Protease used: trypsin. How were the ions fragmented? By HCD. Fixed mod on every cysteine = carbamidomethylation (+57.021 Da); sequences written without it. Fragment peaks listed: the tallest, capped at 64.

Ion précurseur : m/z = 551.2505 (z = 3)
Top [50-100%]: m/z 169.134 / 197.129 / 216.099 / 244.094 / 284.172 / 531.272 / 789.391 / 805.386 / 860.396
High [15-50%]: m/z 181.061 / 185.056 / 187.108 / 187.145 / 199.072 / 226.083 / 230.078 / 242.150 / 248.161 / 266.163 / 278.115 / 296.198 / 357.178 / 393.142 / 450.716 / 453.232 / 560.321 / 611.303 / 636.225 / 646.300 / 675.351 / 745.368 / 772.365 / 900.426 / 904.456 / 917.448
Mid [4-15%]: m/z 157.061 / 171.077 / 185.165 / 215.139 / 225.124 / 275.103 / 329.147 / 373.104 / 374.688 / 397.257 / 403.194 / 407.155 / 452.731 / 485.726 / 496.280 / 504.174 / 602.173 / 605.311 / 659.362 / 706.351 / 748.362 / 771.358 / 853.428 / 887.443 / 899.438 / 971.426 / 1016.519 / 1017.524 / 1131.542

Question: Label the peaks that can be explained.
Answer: 284.172 y2 +HK, 397.257 y3 +I, 560.321 y4 +Y, 675.351 y5 +D, 789.391 y6 +N, 917.448 y7 +Q, 1016.519 y8 +V, 1131.542 y9 +D, 244.094 b2 +NE, 407.155 b3 +Y, 636.225 b5 +ND, 266.163 y2-H2O, 772.365 y6-NH3, 899.438 y7-H2O, 900.426 y7-NH3, 450.716 y7-NH3++, 226.083 b2-H2O, 504.174 b4-NH3, 216.099 a2, 329.147 int. NDV, 393.142 int. YND, 1017.524 y8 isotope

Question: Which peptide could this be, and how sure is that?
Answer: NEYNDVQNDYIHK (prob. 99%)
Probably mixed in: IQDVDPVCR, charge 2, m/z 551.27; its peaks: 242.150 b2, 357.178 b3, 531.272 y4, 646.300 y5, 745.368 y6, 860.396 y7